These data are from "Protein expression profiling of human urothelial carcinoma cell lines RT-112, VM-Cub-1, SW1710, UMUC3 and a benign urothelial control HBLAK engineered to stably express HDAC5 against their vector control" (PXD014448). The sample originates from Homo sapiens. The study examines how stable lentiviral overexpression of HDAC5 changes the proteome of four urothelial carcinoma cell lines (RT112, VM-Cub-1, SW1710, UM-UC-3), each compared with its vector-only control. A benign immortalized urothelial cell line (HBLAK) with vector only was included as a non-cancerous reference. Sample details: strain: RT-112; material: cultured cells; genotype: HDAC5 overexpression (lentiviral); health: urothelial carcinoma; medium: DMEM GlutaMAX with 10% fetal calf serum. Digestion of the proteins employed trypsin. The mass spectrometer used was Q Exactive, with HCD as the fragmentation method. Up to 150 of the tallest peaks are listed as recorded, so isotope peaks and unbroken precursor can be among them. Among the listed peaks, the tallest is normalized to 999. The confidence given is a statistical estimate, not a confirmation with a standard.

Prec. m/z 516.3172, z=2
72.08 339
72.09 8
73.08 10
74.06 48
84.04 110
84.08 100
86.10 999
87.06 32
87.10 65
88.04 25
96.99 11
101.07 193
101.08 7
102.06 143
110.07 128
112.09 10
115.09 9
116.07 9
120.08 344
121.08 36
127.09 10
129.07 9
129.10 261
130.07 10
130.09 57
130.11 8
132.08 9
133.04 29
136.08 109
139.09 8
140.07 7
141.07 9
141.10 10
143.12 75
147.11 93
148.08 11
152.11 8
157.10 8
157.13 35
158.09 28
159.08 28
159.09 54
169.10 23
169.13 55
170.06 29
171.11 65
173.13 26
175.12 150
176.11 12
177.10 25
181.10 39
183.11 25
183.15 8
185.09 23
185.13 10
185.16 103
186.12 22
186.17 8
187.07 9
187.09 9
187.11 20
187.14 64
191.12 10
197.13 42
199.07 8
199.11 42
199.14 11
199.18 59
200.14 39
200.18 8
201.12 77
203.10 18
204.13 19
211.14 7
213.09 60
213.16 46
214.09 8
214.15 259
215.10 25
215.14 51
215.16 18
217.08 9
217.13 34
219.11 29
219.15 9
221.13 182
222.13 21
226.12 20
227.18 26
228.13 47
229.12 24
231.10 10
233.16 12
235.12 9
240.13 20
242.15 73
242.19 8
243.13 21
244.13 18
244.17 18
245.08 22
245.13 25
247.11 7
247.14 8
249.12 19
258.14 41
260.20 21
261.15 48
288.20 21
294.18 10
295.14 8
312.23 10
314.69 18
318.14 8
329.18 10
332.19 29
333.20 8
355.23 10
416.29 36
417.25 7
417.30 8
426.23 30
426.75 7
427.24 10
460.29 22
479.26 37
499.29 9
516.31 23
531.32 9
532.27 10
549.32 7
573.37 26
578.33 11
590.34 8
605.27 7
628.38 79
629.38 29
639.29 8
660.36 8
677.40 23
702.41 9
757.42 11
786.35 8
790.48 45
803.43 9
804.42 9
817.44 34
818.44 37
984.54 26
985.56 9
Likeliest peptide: [+57.0215]-AILVVFANK
Posterior probability: 0.70
Identified fragments: 86.10 is imm L/I; 120.08 is imm F; 72.08 is imm V; 129.10 is y1-H2O; 214.15 is a2; 101.07 is a1; 185.16 is LV-CO internal; 84.08 is imm K-NH3; 147.11 is y1; 242.15 is b2; 87.10 is imm L/I iso1; 199.18 is IL-CO internal; 130.09 is y1-NH3; 261.15 is y2; 213.16 is LV internal; 790.48 is y7; 479.26 is y4; 121.08 is imm F iso1; 87.06 is imm N; 219.11 is FA internal; 332.19 is y3; 227.18 is IL internal; 677.40 is y6; 516.31 is parent++; 240.13 is y4++; 215.16 is a2 iso1; 244.13 is y2-NH3; 199.14 is VV internal; 578.33 is y5; 312.23 is LVV internal; 73.08 is imm V iso1; 355.23 is b3; 191.12 is FA-CO internal; 219.15 is VF-CO internal; 129.07 is b1; 130.11 is y1-H2O iso1; 200.18 is IL-CO internal iso1; 247.14 is VF internal; 333.20 is y3 iso1; 186.17 is LV-CO internal iso1; 417.25 is VVFA internal